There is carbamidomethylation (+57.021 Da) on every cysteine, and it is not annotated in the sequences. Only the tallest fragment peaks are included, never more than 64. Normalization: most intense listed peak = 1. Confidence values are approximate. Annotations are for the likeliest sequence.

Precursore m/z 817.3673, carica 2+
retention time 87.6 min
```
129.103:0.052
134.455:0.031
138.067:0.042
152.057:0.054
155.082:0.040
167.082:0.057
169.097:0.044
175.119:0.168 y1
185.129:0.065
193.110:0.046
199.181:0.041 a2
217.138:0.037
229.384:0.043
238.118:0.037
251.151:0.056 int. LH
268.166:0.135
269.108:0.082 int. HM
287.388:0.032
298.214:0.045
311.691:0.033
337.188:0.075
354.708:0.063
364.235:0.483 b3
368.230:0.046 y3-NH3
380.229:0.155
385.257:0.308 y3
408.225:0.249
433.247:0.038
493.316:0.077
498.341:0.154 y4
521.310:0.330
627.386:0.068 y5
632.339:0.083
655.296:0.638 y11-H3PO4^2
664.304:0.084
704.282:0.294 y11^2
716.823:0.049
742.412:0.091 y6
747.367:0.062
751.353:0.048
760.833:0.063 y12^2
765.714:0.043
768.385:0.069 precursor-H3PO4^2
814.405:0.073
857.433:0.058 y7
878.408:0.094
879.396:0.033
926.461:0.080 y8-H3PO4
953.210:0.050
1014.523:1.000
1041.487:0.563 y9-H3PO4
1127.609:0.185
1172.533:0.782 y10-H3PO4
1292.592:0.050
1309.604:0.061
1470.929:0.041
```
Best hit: LLHMDS[Phospho]DDEIPIR, very strong
PTMs: phosphorylation on S6 | Formula: C66H109N18O26PS | Precursor mass error: -1.1 ppm | Source protein: Centrosome and spindle pole-associated protein 1 (CSPP1, Q1MSJ5) | Residues: 961-973 | Species: Homo sapiens | Precursor neutral mass: 1632.720 Da | Stretches of unproven order: M4-S6, P11-I12

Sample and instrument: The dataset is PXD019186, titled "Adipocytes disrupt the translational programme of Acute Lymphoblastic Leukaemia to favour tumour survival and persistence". The origin of the sample is Homo sapiens. Proteins were proteolysed with trypsin. Acquisition instrument: Q Exactive.